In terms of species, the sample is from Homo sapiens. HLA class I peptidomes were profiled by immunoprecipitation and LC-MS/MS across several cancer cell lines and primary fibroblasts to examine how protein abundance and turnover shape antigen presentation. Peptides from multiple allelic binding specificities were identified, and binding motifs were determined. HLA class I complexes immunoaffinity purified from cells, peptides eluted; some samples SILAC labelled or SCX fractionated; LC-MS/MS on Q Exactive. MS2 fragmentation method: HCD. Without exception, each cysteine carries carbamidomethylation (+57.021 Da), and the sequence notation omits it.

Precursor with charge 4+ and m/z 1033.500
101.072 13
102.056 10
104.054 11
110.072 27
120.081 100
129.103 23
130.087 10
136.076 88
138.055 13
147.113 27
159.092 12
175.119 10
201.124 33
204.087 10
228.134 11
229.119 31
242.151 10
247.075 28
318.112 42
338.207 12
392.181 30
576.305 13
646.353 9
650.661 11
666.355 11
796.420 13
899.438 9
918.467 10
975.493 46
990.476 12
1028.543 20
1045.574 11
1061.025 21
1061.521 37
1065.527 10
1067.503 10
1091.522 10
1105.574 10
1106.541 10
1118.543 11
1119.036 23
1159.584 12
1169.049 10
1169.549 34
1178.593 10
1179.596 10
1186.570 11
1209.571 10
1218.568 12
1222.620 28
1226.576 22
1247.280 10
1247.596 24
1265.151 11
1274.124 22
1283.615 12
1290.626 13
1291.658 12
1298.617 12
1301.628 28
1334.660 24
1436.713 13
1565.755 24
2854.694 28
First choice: DLYLASVFHATAFELDTDGNPFDQDIYGREELRSPK at M+1
Match confidence: 0.80
Close rivals: DLYLASVFHATAFELDTDGN(+0.98)PFDQDIYGREELRSPK, probability 0.10
Protein: Serpin H1 (SERPINH1, P50454)
Location: 345-380
Neutral mass: 4129.971 Da (M+1 peak)
Peak identities, assuming the first: imm Q (101.072); imm E (102.056); imm H (110.072); imm F (120.081); y(1)-H2O (129.103); y(1)-NH3 (130.087); imm Y (136.076); y(1) (147.113); a(2) (201.124); b(2) (229.119); b(3) (392.181); b(5) (576.305); y(16)+++ (650.661); y(15)-NH3++ (918.467); y(16)++ (975.493); y(18)++ (1061.025); y(18)++ 13C (1061.521); b(29)+++ (1091.522); y(19)++ (1118.543); y(19)++ 13C (1119.036); y(20)++ (1169.049); y(20)++ 13C (1169.549); y(21)++ (1226.576); y(22)-H2O++ (1274.124); b(13) (1436.713); b(14) (1565.755)